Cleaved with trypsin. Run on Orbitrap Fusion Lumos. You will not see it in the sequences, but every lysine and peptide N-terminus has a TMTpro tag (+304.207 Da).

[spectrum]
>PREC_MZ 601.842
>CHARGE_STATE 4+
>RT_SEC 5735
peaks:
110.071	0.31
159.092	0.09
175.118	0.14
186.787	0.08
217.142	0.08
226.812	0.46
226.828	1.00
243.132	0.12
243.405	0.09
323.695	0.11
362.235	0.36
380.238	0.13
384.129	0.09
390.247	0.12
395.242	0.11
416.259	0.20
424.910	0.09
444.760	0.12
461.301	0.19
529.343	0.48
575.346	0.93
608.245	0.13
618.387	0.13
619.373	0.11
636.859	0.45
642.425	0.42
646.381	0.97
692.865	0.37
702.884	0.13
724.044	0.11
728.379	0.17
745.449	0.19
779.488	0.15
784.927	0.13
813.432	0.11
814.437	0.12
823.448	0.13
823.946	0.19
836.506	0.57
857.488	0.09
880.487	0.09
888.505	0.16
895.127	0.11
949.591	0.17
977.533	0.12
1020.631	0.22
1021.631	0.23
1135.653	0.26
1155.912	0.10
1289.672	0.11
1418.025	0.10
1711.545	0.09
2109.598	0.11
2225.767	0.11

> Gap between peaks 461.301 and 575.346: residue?
Here the gap is 114.045, a match for asparagine (N) with its residue mass of 114.043.

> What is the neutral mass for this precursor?
(m/z − 1.00728) × 4 = 2403.339 Da.

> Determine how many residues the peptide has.
19 residues long.

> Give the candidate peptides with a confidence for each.
GVNAIELMHDAIGHILQLR (prob. 0.99)

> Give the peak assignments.
110.071 = H immonium | 175.118 = y1 | 243.132 = IE internal | 362.235 = b1 | 384.129 = MHD internal | 390.247 = y6++ | 416.259 = y3 | 424.910 = y11+++ | 461.301 = b2 | 529.343 = y4 | 575.346 = b3 | 618.387 = a4 | 636.859 = y11++ | 642.425 = y5 | 646.381 = b4 | 692.865 = b10++ | 728.379 = b11++ | 779.488 = y6 | 784.927 = b12++ | 813.432 = b13++ | 814.437 = y14-H2O++ | 823.448 = y14++ | 823.946 = y14++ isotope | 836.506 = y7 | 888.505 = b6 | 949.591 = y8 | 1020.631 = y9 | 1021.631 = y9 isotope | 1135.653 = y10

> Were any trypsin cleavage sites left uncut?
No.

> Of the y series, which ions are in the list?
y1, y3, y4, y5, y6, y7, y8, y9, y10, y11 and y14.

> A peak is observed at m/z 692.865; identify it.
The peak at m/z 692.865 belongs to b10++, i.e. the first 10 residues (GVNAIELMHD), charge 2+.

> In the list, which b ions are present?
b1, b2, b3, b4, b6, b10, b11, b12 and b13.